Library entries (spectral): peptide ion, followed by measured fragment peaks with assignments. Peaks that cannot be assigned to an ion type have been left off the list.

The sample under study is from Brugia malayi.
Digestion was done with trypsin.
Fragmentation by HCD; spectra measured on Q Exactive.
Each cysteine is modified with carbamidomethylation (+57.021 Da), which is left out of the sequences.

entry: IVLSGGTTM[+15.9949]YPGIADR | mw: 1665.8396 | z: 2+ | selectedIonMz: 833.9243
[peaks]
    112.087:43 <immonium R-NH3>
    136.075:123 <immonium Y>
    141.066:36 <int GT-H2O>
    155.081:196 <int PG>
    158.092:94 <y1-NH3>
    159.076:43 <int GT>
    173.128:64 <int LS-CO>
    175.119:519 <y1>
    185.164:1000 <a2>
    201.123:116 <int LS>
    202.082:37 <int SGG>
    213.159:765 <b2>
    268.165:96 <int PGI>
    273.118:57 <y2-NH3>
    290.146:91 <y2>
    326.243:123 <b3>
    339.202:100 <int PGIA>
    344.156:46 <y3-NH3>
    361.182:245 <y3>
    413.276:61 <b4>
    454.228:56 <int PGIAD>
    474.267:41 <y4>
    531.288:109 <y5>
    611.312:66 <y6-NH3>
    628.339:799 <y6>
    671.307:80 <y13++>
    718.842:67 <y14-H2O++>
    727.850:265 <y14++>
    791.403:286 <y7>
    824.920:97 <prec-H2O++>
    874.439:98 <y8-CH4SO>
    938.438:109 <y8>
    975.489:99 <y9-CH4SO>
    1039.490:188 <y9>
    1076.531:42 <y10-CH4SO>
    1133.556:71 <y11-CH4SO>
    1140.526:45 <y10>
    1190.579:90 <y12-CH4SO>
    1197.554:123 <y11>
    1254.577:181 <y12>
    1277.610:132 <y13-CH4SO>
    1306.657:40 <b13>
    1323.591:37 <y13-H2O>
    1341.606:223 <y13>
    1390.698:81 <y14-CH4SO>
    1454.690:104 <y14>
Conf.: 0.99

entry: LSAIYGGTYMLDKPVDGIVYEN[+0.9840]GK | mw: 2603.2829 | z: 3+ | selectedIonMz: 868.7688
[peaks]
    129.102:658 <y1-H2O>
    130.086:118 <y1-NH3>
    136.076:789 <immonium Y>
    147.113:127 <y1>
    159.076:87 <int SA>
    173.129:107 <a2>
    183.113:915 <b2-H2O>
    201.123:253 <b2>
    204.134:562 <y2>
    244.164:97 <a3>
    254.149:1000 <b3-H2O>
    272.160:512 <b3>
    286.138:75 <int DGI>
    319.161:484 <y3>
    357.249:385 <a4>
    369.176:96 <int PVDG>
    385.244:126 <b4>
    454.264:117 <int LDKP>
    611.266:306 <y5>
    662.345:77 <b7>
    710.334:92 <y6>
    880.437:141 <y8>
    1029.003:514 <y19++>
    1110.529:606 <y20++>
    1191.582:120 <y11>
    1192.594:133 <y11 M+1>
    1202.584:122 <y22++>
Conf.: 0.99

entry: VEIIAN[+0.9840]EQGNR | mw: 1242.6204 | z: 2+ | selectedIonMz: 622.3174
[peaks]
    101.071:64 <immonium Q>
    102.055:114 <immonium E>
    112.087:57 <immonium R-NH3>
    157.133:28 <int IA-CO>
    158.092:59 <y1-NH3>
    175.118:162 <y1>
    185.128:70 <int IA>
    186.086:27 <int QG>
    187.070:29 <int AN[+0.9840]>
    199.179:165 <int II-CO>
    201.122:570 <a2>
    215.138:194 <int EI-CO>
    217.081:37 <int N[+0.9840]E-CO>
    227.174:60 <int II>
    229.117:1000 <b2>
    243.133:48 <int EI>
    245.076:32 <int N[+0.9840]E>
    272.134:51 <y2-NH3>
    289.160:28 <y2>
    300.153:33 <int IAN[+0.9840]>
    329.154:34 <y3-NH3>
    342.200:267 <b3>
    346.181:58 <y3>
    413.237:49 <int IIAN[+0.9840]>
    455.284:52 <b4>
    457.213:45 <y4-NH3>
    474.239:137 <y4>
    585.269:43 <y5-H2O>
    603.280:279 <y5>
    701.280:38 <y6-NH3>
    718.307:393 <y6>
    789.344:646 <y7>
    902.427:333 <y8>
    1015.510:153 <y9>
Conf.: 0.99